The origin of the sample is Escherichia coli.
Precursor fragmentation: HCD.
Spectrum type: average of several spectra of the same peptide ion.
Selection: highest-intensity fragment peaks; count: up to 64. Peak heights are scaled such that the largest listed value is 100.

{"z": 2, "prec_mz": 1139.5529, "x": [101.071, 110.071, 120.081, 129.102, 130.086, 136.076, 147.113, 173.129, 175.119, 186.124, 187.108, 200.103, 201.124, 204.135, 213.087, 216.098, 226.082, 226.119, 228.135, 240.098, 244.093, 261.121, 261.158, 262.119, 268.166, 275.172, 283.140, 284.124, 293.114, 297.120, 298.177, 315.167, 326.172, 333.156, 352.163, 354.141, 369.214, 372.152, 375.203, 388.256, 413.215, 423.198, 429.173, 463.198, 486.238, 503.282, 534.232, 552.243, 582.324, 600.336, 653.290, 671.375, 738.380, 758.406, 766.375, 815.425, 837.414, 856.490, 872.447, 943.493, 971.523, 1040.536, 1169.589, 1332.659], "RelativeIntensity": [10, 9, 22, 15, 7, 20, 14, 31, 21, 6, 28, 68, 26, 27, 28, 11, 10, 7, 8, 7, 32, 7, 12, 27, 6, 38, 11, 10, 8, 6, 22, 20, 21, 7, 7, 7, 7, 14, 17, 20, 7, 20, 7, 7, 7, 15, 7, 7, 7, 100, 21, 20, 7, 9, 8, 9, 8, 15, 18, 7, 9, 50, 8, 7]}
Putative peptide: SLNEQGFGLYEPAGGSAPDIAGK 99%
PTMs: none; Formula: C100H152N26O35; Monoisotopic mass: 2277.0913 Da; Matched intensity: 71%; Residues whose order the peaks leave open: S1-L2, E4-Y10
Peaks accounted for:
| m/z | ion |
|---|---|
| 600.336 | y6+ |
| 1040.536 | y12+ |
| 275.172 | y3+ |
| 244.093 | internal NE |
| 173.129 | a2+ |
| 213.087 | internal PD |
| 187.108 | y2-NH3+ |
| 262.119 | internal GFG |
| 204.135 | y2+ |
| 201.124 | b2+ |
| 120.081 | immonium F |
| 326.172 | internal PDI |
| 671.375 | y7+ |
| 136.076 | immonium Y |
| 388.256 | y4+ |
| 315.167 | b3+ |
| 872.447 | y10+ |
| 375.203 | internal GFGL |
| 503.282 | y5+ |
| 129.102 | y1-H2O+ |
| 147.113 | y1+ |
| 372.152 | internal NEQ |
| 216.098 | internal GSA |
| 283.140 | internal PAGG |
| 101.071 | immonium Q |
| 226.082 | internal NE-H2O |
| 284.124 | internal APD |
| 758.406 | y8+ |
| 815.425 | y9+ |
| 1169.589 | y13+ |
| 228.135 | internal LN |
| 293.114 | internal YE |
| 333.156 | internal QGF |
| 130.086 | y1-NH3+ |
| 429.173 | internal NEQG |
| 943.493 | y11+ |
| 226.119 | internal PAG |
| 354.141 | internal NEQ-H2O |
| 582.324 | y6-H2O+ |
| 186.124 | y2-H2O+ |